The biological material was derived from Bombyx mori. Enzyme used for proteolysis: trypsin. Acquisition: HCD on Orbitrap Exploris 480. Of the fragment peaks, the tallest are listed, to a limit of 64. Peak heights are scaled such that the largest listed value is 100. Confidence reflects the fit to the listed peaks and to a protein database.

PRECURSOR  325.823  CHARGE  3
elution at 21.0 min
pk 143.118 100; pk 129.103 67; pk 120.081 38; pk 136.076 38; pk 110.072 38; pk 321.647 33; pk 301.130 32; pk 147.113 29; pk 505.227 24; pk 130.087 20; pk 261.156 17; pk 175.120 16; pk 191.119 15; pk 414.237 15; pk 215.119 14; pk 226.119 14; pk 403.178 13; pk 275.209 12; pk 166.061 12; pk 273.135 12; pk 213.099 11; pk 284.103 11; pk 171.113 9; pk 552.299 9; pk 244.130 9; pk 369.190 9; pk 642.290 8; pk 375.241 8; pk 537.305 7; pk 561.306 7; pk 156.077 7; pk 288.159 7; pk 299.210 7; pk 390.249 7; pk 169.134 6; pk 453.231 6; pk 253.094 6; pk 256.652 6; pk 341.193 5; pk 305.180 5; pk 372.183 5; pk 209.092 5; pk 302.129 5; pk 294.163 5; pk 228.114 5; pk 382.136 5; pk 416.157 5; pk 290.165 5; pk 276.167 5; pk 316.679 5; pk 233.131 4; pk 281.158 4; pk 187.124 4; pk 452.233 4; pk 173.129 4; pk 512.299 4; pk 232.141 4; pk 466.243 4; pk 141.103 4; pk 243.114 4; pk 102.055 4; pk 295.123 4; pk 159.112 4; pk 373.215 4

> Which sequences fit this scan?
GIYHN[Deamidated]ENK
Confidence: secure, 98%
Other contenders: none found

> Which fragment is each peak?
147.11: y1 | 261.16: y2 | 505.23: y4 | 642.29: y5 | 321.65: y5²⁺ | 403.18: y6²⁺ | 171.11: b2 | 129.10: y1-H2O | 130.09: y1-NH3 | 244.13: y2-NH3 | 453.23: b4-H2O | 143.12: a2 | 253.09: int HN[Deamidated] | 273.14: int YH-CO | 301.13: int YH | 382.14: int HN[Deamidated]E | 416.16: int YHN[Deamidated] | 102.06: imm. E | 110.07: imm. H | 136.08: imm. Y

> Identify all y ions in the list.
y1, y2, y4, y5 and y6.

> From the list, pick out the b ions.
b2.

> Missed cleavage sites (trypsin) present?
Count: 0.